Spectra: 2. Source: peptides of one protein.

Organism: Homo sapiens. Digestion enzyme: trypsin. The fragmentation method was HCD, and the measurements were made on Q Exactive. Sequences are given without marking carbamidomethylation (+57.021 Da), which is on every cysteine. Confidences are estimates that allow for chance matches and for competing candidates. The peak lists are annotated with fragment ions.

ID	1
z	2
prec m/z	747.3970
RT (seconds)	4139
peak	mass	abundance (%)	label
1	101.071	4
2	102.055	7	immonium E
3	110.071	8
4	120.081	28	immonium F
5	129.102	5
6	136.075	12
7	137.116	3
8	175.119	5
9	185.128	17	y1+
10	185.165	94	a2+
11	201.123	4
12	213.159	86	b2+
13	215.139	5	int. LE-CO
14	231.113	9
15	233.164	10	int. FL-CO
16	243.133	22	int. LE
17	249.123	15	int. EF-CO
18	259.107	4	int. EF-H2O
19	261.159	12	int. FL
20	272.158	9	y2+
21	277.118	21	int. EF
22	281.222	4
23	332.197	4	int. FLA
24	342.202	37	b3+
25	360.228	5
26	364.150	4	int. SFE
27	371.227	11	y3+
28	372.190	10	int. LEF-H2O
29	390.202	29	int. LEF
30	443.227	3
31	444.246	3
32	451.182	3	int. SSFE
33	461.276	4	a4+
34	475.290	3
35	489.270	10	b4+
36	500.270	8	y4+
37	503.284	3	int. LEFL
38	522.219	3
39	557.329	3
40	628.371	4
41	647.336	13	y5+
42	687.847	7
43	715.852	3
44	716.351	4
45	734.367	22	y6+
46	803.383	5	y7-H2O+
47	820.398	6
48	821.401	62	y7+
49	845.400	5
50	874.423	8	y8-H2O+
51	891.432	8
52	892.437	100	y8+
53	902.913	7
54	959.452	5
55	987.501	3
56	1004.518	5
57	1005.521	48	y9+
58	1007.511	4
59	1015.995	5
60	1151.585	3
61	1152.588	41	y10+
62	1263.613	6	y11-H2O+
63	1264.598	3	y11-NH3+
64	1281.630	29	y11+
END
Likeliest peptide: VLEFLASSFEVSR[Label:13C(6)15N(4)]
Posterior probability: 99%
Close rivals: none in contention

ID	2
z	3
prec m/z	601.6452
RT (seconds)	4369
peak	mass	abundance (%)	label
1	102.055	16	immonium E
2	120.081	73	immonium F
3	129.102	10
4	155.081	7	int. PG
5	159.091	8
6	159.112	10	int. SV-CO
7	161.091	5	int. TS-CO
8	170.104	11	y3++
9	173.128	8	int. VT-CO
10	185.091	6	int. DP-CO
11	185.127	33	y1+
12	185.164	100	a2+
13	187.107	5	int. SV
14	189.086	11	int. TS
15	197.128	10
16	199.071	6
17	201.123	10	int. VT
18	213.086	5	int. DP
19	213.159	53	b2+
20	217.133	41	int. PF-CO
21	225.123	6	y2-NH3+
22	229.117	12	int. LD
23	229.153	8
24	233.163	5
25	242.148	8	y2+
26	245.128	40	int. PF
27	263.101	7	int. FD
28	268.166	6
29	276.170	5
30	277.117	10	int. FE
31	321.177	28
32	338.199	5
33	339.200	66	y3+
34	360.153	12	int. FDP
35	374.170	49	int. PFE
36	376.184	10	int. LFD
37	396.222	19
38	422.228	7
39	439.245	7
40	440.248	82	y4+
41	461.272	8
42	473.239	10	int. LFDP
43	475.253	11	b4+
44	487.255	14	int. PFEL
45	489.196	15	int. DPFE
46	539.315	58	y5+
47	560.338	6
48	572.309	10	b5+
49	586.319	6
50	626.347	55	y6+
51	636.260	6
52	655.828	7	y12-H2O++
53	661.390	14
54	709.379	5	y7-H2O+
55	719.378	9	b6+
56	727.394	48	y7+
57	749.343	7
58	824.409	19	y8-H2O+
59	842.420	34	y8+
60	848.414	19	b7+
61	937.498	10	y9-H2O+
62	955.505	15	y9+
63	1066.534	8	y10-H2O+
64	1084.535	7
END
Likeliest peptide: VLFDPFELDTSVTPGR[Label:13C(6)15N(4)]
Posterior probability: 99%
Close rivals: none in contention

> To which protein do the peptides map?
Periodic tryptophan protein 2 homolog (PWP2, Q15269).

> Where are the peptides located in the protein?
VLFDPFELDTSVTPGR (734-749), VLEFLASSFEVSR (802-814).

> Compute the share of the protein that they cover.
29 of its 919 residues (3%).